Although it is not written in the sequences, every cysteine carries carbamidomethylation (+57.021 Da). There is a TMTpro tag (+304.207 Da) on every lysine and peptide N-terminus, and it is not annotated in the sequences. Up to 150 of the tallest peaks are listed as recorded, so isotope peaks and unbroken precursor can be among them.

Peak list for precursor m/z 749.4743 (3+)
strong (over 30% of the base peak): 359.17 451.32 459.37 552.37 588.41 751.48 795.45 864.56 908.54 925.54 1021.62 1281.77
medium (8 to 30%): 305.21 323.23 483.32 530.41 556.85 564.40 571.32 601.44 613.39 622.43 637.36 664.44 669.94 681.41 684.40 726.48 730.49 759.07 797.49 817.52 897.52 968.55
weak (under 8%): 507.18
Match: KLDFIILNETK
How sure: 90%
Modifications: only the fixed ones
Elemental formula: C86[13C]21H179N17[15N]6O27
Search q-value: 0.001
Organism: Homo sapiens
Peak assignments:
- y4, 795.45
- y5, 908.54
- y8, 1281.77
- y1, 451.32
- y2, 552.37
- y6, 1021.62
- b5++, 613.39
- y3, 681.41
- cleaved tag, 305.21
- b6++, 669.94
- b7++, 726.48
- b3++, 483.32
- b4++, 556.85

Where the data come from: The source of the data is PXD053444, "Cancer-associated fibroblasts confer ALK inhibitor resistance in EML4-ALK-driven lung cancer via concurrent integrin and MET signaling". Biological source: Homo sapiens. The study asks how cancer-associated fibroblasts make EML4-ALK-driven non-small cell lung cancer cells resistant to ALK kinase inhibitors. Cell-type-specific labelling with amino acid precursors (CTAP) was combined with TMTpro 16-plex expression proteomics to compare cancer cells in monoculture and in coculture with fibroblasts, treated with vehicle (DMSO) or an ALK inhibitor, with 4 replicates each. All runs here are high-pH fractions of one multiplexed pool. The sample: run type: fraction series; extract: whole proteome (no phospho-enrichment); tmt channels: vehicle (DMSO) or ALK inhibitor (AL1), monoculture or coculture with fibroblasts, 4 replicates each; fraction: 01. Cleaved with trypsin. MS/MS acquired on Q Exactive.